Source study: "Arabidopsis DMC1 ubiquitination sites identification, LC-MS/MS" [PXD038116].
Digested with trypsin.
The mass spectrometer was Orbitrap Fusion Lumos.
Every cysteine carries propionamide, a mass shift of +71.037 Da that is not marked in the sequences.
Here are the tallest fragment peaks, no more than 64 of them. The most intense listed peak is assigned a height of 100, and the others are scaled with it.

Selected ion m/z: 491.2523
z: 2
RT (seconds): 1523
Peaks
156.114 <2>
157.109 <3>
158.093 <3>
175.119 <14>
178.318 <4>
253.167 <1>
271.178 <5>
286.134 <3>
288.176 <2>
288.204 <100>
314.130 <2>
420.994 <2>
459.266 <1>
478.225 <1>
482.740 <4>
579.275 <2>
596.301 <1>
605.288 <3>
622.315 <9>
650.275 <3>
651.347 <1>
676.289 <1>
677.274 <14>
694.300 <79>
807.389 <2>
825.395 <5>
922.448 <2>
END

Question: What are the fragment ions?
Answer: y1 +R (175.119), y2 +I (288.204), y5 +FTD (651.347), y6 +C (825.395), b3 +RCF (478.225), b4 +T (579.275), b5 +D (694.300), b6 +I (807.389), y1-H2O (157.109), y1-NH3 (158.093), y2-NH3 (271.178), b2-NH3 (314.130), b5-H2O (676.289), b5-NH3 (677.274), prec-NH3(2+) (482.740)

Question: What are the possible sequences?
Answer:
1. RCFTDIR (99%)

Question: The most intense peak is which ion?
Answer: The ion y2 accounts for m/z 288.204: the last 2 residues (IR), charge 1+.

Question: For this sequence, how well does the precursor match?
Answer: We calculate m/z 491.2504, so the error is +3.9 ppm.